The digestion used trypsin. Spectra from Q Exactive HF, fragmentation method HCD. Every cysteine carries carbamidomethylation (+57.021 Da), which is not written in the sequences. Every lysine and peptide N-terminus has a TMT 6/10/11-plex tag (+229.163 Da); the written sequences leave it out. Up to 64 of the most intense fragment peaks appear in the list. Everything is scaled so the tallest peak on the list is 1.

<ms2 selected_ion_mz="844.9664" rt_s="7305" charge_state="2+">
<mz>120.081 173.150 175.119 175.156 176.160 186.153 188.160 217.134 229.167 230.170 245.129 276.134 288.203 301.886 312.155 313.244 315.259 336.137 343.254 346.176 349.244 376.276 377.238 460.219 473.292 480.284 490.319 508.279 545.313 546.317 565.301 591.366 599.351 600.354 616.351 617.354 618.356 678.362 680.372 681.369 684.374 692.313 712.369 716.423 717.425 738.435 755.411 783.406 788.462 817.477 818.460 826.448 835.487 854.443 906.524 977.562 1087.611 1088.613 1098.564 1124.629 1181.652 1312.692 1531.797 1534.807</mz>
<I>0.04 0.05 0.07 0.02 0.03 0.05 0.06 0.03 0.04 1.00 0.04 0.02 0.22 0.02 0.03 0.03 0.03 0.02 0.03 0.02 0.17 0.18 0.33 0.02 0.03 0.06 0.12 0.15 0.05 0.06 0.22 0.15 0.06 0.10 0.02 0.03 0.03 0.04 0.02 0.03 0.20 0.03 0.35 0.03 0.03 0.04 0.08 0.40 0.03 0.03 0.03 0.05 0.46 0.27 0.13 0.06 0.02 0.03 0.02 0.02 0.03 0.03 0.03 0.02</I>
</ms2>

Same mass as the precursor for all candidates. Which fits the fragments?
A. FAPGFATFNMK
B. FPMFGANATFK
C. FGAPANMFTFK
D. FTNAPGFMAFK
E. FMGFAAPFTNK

The answer is E.

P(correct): 99%
Fragment matches: 376.276 -> y1; 490.319 -> y2; 591.366 -> y3; 738.435 -> y4; 835.487 -> y5; 906.524 -> y6; 977.562 -> y7; 1124.629 -> y8; 1181.652 -> y9; 1312.692 -> y10; 377.238 -> b1; 508.279 -> b2; 565.301 -> b3; 712.369 -> b4; 783.406 -> b5; 854.443 -> b6; 1098.564 -> b8; 473.292 -> y2-17; 817.477 -> y5-18; 818.460 -> y5-17; 349.244 -> a1; 480.284 -> a2; 684.374 -> a4; 755.411 -> a5; 826.448 -> a6; 217.134 -> internal-PF-28; 245.129 -> internal-PF; 276.134 -> internal-GFA; 336.137 -> internal-MGF; 346.176 -> internal-PFT; 460.219 -> internal-PFTN; 120.081 -> Imm-F; 230.170 -> tag ion